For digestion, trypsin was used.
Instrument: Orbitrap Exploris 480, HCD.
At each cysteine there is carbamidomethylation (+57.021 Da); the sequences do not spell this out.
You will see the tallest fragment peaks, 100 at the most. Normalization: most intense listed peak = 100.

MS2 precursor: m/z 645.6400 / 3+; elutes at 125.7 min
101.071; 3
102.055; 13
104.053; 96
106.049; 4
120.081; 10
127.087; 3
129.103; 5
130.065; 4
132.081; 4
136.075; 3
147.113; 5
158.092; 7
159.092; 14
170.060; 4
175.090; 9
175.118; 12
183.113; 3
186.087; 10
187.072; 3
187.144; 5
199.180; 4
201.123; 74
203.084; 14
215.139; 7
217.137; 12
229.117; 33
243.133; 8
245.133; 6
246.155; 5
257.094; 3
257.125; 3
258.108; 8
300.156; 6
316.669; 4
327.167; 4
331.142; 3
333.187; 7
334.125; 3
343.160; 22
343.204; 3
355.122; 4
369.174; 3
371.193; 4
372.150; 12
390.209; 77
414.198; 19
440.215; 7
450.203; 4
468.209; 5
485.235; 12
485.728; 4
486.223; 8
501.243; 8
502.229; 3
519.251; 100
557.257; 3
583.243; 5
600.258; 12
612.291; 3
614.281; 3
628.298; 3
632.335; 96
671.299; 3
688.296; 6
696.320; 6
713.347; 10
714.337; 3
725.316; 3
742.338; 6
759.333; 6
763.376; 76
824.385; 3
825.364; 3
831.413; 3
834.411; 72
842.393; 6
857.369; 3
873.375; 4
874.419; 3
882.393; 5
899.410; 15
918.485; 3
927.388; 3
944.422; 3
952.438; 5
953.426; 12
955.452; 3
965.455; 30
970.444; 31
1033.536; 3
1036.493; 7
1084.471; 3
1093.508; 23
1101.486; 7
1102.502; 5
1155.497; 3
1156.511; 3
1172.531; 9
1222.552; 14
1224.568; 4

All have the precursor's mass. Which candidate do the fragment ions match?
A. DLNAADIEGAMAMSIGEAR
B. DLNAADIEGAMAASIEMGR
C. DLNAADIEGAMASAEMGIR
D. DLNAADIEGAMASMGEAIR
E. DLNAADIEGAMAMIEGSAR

E
Matched b and y ions by option: 21 for A, 18 for B, 18 for C, 18 for D and 24 for E.

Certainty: 99%
Annotated peaks:
y1	175.118
y2	246.155
y3	333.187
y4	390.209
y5	519.251
y6	632.335
y6^2	316.669
y7	763.376
y8	834.411
y9	965.455
y10	1036.493
y11	1093.508
y12	1222.552
b2	229.117
b3	343.160
b4	414.198
b5	485.235
b6	600.258
b7	713.347
b8	842.393
b9	899.410
b10	970.444
b11	1101.486
b12	1172.531
y1-NH3	158.092
y5-H2O	501.243
y5-NH3	502.229
b5-NH3	468.209
b7-NH3	696.320
b8-H2O	824.385
b8-NH3	825.364
b10-H2O	952.438
b10-NH3	953.426
b12-NH3	1155.497
a2	201.123
AM-CO internal	175.090
NA internal	186.087
AD internal	187.072
AM internal	203.084
IE-CO internal	215.139
MI-CO internal	217.137
IE internal	243.133
MI internal	245.133
NAA internal	257.125
AAD internal	258.108
ADI internal	300.156
GAMA internal	331.142
MAM internal	334.125
AADI internal	371.193
NAAD internal	372.150
immonium E	102.055
immonium M	104.053